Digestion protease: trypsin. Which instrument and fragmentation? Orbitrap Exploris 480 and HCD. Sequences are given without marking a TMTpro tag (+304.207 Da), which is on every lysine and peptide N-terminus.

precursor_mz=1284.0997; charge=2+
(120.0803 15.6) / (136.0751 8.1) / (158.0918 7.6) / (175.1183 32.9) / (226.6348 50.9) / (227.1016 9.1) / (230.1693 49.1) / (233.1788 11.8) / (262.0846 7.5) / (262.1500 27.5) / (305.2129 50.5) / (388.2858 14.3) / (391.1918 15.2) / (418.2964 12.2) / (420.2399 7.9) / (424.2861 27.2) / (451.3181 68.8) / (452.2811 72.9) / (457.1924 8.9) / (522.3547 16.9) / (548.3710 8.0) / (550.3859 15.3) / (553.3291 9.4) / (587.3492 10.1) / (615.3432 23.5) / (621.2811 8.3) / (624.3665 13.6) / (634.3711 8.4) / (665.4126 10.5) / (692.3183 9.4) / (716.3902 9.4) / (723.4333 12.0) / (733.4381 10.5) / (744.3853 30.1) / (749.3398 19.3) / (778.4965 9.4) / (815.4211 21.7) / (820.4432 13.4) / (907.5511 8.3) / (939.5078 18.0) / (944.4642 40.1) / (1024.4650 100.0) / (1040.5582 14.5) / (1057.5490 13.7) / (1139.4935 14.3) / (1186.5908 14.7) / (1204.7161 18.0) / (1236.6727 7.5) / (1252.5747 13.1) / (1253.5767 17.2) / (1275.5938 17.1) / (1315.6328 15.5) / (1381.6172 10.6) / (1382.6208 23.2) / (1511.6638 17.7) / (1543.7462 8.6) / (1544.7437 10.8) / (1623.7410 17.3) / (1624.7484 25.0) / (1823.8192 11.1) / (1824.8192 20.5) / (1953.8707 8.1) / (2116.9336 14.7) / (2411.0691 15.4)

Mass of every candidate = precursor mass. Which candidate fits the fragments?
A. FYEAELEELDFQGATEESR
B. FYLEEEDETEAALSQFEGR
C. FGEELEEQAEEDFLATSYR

A - FYEAELEELDFQGATEESR.

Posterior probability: 0.99
Annotation:
ion	m/z
y(1) +R	175.1183
y(2) +S	262.1500
y(3) +E	391.1918
y(5) +TE	621.2811
y(6) +A	692.3183
y(7) +G	749.3398
y(9) +FQ	1024.4650
y(10) +D	1139.4935
y(11) +L	1252.5747
y(12) +E	1381.6172
y(14) +LE	1623.7410
y(16) +AE	1823.8192
b(1) +F	452.2811
b(2) +Y	615.3432
b(3) +E	744.3853
b(4) +A	815.4211
b(5) +E	944.4642
b(6) +L	1057.5490
b(7) +E	1186.5908
b(8) +E	1315.6328
b(10) +LD	1543.7462
y(1)-NH3	158.0918
a(1)	424.2861
a(2)	587.3492
a(3)	716.3902
parent-NH3 2+	1275.5938
imm. F	120.0803
imm. Y	136.0751
whole tag	305.2129
y(11) 13C	1253.5767
b(10) 13C	1544.7437
y(14) 13C	1624.7484
y(16) 13C	1824.8192